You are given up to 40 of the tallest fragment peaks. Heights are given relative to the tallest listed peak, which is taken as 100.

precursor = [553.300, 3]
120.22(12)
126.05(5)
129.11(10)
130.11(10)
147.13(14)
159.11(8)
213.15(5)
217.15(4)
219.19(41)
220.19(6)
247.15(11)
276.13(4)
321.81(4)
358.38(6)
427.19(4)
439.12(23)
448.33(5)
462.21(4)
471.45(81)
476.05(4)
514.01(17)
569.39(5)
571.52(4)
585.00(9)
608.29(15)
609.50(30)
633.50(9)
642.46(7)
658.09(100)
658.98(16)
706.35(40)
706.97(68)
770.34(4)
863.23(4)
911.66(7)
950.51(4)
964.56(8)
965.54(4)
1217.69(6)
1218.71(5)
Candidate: VFPPPRPPPPNWEK
How sure: 99%
Theoretical neutral mass: 1656.8776 Da | Backbone bonds with an ion: 8 of 13 | Protein: Protein Shroom4 (Shroom4, Q1W617) | Protein's organism: Mus musculus | Precursor neutral mass: 1656.878 Da | Residues whose order the peaks leave open: V1-F2, P5-R6, P9-N11
Peak labels: 147.13: y1 | 276.13: y2 | 462.21: y3 | 770.34: y6 | 964.56: y8 | 1217.69: y10 | 609.50: y10++ | 658.09: y11++ | 439.12: y11+++ | 706.35: y12++ | 471.45: y12+++ | 247.15: b2 | 129.11: y1-H2O | 219.19: a2 | 120.22: immonium F | 159.11: immonium W | 965.54: y8 M+1 | 1218.71: y10 M+1

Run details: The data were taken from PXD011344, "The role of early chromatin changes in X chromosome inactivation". The sample was taken from Mus musculus. Nuclear extracts, anti-FLAG M2 magnetic bead IP, on-bead trypsin/LysC digestion, C18 StageTip desalting; nano-LC on 50 cm C18 column, 100 min gradient, Orbitrap Fusion with HCD fragmentation and ion trap MS2; label-free quantification. Recorded for this sample: strain: TX1072 female embryonic stem cell line or derived clone; material: embryonic stem cell nuclear extract; extract: anti-FLAG immunoprecipitation, on-bead digest. Cleaved with trypsin. MS instrument: Orbitrap Fusion | fragmentation: HCD. Expect fragment mass errors of up to 0.5 m/z.